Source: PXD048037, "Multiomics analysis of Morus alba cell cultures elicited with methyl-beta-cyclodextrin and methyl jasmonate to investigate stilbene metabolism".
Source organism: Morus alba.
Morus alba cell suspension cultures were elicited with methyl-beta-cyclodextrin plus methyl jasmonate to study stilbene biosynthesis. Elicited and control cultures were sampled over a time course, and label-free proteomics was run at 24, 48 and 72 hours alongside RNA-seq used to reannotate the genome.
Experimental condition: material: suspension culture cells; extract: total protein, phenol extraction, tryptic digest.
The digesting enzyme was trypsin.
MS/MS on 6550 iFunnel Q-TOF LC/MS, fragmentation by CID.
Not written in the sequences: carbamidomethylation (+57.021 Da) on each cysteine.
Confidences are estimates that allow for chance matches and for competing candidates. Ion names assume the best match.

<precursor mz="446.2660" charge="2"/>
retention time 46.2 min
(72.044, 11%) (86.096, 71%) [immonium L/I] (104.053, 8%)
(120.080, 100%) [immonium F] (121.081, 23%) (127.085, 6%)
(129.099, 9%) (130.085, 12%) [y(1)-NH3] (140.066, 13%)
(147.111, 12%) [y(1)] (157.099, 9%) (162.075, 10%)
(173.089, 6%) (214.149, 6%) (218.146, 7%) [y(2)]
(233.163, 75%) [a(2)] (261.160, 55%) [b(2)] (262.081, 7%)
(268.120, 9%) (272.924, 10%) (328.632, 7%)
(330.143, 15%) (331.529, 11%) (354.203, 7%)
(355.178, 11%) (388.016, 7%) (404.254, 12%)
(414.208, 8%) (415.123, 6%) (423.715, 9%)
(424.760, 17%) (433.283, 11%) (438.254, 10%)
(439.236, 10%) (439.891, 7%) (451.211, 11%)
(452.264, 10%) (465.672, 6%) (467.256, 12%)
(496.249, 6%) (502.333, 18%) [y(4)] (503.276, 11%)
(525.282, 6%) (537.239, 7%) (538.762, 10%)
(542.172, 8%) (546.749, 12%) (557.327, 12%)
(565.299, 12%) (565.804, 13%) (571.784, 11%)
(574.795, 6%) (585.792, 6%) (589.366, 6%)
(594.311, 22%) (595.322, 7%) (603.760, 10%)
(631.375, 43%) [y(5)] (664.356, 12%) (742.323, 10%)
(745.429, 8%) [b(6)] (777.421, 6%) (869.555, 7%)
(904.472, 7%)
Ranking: {"FLELK(carb)AK": "very likely, 90%"}
PTMs: carbamylation on K5; Error: -5.7 ppm; Intensity explained: 44%; Backbone bonds with an ion: 4 of 6; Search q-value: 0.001; Observed mass: 890.517 Da